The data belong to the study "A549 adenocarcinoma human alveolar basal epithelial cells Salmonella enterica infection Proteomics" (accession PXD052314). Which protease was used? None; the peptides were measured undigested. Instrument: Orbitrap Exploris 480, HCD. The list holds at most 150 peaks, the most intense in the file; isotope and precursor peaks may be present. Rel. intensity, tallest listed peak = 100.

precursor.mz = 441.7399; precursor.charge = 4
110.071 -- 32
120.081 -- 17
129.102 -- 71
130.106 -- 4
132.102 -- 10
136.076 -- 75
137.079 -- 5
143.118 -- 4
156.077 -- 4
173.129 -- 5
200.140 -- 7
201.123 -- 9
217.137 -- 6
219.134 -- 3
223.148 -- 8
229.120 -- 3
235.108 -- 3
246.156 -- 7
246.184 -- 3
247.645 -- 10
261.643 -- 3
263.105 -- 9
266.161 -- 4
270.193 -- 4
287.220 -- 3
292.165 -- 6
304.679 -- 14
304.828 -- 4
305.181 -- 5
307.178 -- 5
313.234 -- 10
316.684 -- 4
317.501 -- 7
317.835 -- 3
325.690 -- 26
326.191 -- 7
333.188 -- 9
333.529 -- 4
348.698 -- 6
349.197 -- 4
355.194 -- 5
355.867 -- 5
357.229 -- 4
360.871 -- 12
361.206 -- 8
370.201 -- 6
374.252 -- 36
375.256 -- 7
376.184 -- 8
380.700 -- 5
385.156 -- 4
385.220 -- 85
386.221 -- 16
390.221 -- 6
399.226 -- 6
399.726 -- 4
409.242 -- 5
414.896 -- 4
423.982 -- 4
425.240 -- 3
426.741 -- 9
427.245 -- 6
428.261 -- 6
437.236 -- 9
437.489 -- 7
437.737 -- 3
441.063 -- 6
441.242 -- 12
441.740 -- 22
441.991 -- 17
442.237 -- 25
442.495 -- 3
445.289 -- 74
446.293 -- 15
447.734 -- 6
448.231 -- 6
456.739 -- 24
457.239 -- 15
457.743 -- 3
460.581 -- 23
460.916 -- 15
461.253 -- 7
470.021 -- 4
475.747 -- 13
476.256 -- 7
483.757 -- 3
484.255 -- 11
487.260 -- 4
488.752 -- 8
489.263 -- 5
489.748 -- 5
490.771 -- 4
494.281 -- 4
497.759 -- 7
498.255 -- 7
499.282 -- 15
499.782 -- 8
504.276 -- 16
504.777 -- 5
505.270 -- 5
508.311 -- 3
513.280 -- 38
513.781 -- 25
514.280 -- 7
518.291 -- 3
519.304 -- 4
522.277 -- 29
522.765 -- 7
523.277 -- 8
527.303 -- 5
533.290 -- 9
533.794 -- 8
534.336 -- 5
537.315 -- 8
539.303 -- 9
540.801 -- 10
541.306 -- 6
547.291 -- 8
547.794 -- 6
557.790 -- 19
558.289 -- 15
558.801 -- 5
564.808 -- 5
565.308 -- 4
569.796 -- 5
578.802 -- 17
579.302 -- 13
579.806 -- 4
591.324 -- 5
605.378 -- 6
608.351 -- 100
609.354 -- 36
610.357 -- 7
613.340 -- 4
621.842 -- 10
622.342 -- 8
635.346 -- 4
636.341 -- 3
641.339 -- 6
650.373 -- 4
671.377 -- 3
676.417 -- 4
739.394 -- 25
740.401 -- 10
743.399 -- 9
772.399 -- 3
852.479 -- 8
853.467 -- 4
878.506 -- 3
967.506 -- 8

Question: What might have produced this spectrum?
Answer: RLDHKFDLMYAKRA
Posterior probability: 0.99
Alternative assignments: none

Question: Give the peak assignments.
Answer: 246.156 is y2 | 374.252 is y3 | 445.289 is y4 | 223.148 is y4^2 | 608.351 is y5 | 304.679 is y5^2 | 739.394 is y6 | 370.201 is y6^2 | 852.479 is y7 | 426.741 is y7^2 | 967.506 is y8 | 484.255 is y8^2 | 557.790 is y9^2 | 621.842 is y10^2 | 414.896 is y10^3 | 460.581 is y11^3 | 270.193 is b2 | 385.220 is b3 | 522.277 is b4 | 261.643 is b4^2 | 650.373 is b5 | 325.690 is b5^2 | 399.226 is b6^2 | 456.739 is b7^2 | 304.828 is b7^3 | 513.280 is b8^2 | 578.802 is b9^2 | 428.261 is y4-NH3 | 591.324 is y5-NH3 | 475.747 is y8-NH3^2 | 316.684 is b5-H2O^2 | 390.221 is b6-H2O^2 | 447.734 is b7-H2O^2 | 569.796 is b9-H2O^2 | 357.229 is a3 | 494.281 is a4 | 437.236 is precursor-H2O^4 | 437.489 is precursor-NH3^4 | 441.740 is precursor^4 | 200.140 is int. AK | 201.123 is int. LD-CO | 229.120 is int. LD | 235.108 is int. YA | 263.105 is int. FD | 266.161 is int. HK | 376.184 is int. FDL | 519.304 is int. YAKR | 110.071 is H immonium | 120.081 is F immonium | 136.076 is Y immonium | 137.079 is Y immonium isotope | 305.181 is y5^2 isotope | 326.191 is b5^2 isotope | 375.256 is y3 isotope | 386.221 is b3 isotope | 399.726 is b6^2 isotope | 427.245 is y7^2 isotope | 437.737 is precursor-NH3^4 isotope | 441.991 is precursor^4 isotope | 446.293 is y4 isotope | 448.231 is b7-H2O^2 isotope | 457.239 is b7^2 isotope | 457.743 is b7^2 2nd isotope | 460.916 is y11^3 isotope | 461.253 is y11^3 2nd isotope | 513.781 is b8^2 isotope | 514.280 is b8^2 2nd isotope | 523.277 is b4 isotope | 558.289 is y9^2 isotope | 579.302 is b9^2 isotope | 579.806 is b9^2 2nd isotope | 609.354 is y5 isotope | 610.357 is y5 2nd isotope | 622.342 is y10^2 isotope | 740.401 is y6 isotope

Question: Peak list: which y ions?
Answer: y2, y3, y4, y5, y6, y7, y8, y9, y10 and y11.

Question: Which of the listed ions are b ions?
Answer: b2, b3, b4, b5, b6, b7, b8 and b9.

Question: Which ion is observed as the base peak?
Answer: Peak m/z 608.351 -> y5: the last 5 residues (YAKRA), charge 1+.